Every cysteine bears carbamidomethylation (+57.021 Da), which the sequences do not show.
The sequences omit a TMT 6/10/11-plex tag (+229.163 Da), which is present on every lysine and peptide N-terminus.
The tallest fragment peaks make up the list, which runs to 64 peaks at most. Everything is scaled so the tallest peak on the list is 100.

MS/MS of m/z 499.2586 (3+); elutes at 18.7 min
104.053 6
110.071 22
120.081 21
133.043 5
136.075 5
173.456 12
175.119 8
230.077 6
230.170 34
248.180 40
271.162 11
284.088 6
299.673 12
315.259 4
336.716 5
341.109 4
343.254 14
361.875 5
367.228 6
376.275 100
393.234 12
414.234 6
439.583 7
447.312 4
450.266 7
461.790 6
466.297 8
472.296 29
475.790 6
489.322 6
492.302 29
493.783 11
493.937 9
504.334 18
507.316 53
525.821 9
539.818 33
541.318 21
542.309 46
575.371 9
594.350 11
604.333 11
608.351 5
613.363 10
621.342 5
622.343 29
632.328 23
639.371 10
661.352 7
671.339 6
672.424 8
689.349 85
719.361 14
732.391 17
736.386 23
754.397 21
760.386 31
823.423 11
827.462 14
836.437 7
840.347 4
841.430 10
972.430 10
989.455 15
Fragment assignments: 376.275 y1 | 507.316 y2 | 622.343 y3 | 736.386 y4 | 343.254 b1 | 472.296 b2 | 632.328 b3 | 689.349 b4 | 760.386 b5 | 989.455 b7 | 719.361 y4-NH3 | 671.339 b4-H2O | 972.430 b7-NH3 | 315.259 a1 | 604.333 a3 | 661.352 a4 | 732.391 a5 | 230.077 internal ND | 104.053 immonium M | 133.043 immonium C(cam) | 230.170 whole tag
Candidates, best first: {"LECGANDMK": 0.99}
Molecular formula: C56[13C]8H108N14[15N]2O20S2 | Calculated monoisotopic mass: 1494.7576 Da | Error: -2.4 ppm | Intensity explained: 50% | Bond coverage: 8 of 8 | Protein: Uromodulin (UMOD, P07911) | Species: Homo sapiens | Neutral mass: 1494.754 Da

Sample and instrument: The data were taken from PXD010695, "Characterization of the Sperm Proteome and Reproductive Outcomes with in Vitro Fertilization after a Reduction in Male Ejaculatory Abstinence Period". The analysed material came from Homo sapiens. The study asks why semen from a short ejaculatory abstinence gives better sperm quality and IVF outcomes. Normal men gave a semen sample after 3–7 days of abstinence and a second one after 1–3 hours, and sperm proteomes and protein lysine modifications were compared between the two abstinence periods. Sample conditions: material: sperm from semen; clinical group: normal. Digested with trypsin. MS instrument: Orbitrap Fusion | fragmentation: HCD.